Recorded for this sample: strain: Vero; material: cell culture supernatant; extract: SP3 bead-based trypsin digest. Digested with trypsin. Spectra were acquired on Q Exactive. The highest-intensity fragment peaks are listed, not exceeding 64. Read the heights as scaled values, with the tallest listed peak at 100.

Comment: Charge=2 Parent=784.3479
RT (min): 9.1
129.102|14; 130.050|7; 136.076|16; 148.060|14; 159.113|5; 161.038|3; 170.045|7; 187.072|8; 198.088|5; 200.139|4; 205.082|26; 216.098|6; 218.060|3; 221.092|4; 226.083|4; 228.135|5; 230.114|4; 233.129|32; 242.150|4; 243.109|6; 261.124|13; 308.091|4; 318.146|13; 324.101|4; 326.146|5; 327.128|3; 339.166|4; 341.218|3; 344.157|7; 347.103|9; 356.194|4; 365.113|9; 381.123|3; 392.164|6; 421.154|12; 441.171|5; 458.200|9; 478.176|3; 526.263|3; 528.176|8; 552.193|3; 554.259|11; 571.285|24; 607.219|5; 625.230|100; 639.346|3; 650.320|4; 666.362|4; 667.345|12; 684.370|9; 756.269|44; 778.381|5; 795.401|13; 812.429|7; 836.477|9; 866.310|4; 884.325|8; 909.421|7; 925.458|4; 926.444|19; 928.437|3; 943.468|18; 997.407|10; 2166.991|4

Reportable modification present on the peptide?
None.

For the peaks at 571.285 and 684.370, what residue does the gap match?
The gap is 113.085, which matches leucine or isoleucine (L/I), residue mass 113.084.

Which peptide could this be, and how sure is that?
NTQNLLQMPYGCGE
Chance of being right: 99%

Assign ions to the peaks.
y1 148.06 | y2 205.08 | y3 308.09 | y4 365.11 | y5 528.18 | y6 625.23 | y7 756.27 | y8 884.33 | y9 997.41 | b2 216.10 | b3 344.16 | b4 458.20 | b5 571.29 | b6 684.37 | b7 812.43 | b8 943.47 | y1-H2O 130.05 | y2-H2O 187.07 | y4-H2O 347.10 | y6-H2O 607.22 | y8-H2O 866.31 | b2-H2O 198.09 | b3-H2O 326.15 | b3-NH3 327.13 | b4-NH3 441.17 | b5-NH3 554.26 | b6-H2O 666.36 | b6-NH3 667.35 | b7-NH3 795.40 | b8-H2O 925.46 | b8-NH3 926.44 | int. GC 161.04 | int. NL-CO 200.14 | int. GCG 218.06 | int. YG 221.09 | int. NL 228.14 | int. TQ 230.11 | int. PY-CO 233.13 | int. LQ 242.15 | int. QN 243.11 | int. PY 261.12 | int. PYG 318.15 | int. YGC 324.10 | int. NLL 341.22 | int. QNL 356.19 | int. YGCG 381.12 | int. MPY 392.16 | int. PYGC 421.15 | int. PYGCG 478.18 | imm Y 136.08

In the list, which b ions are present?
b2, b3, b4, b5, b6, b7 and b8.

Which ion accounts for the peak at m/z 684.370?
The m/z 684.370 peak is b6, meaning the first 6 residues (NTQNLL), charge 1+.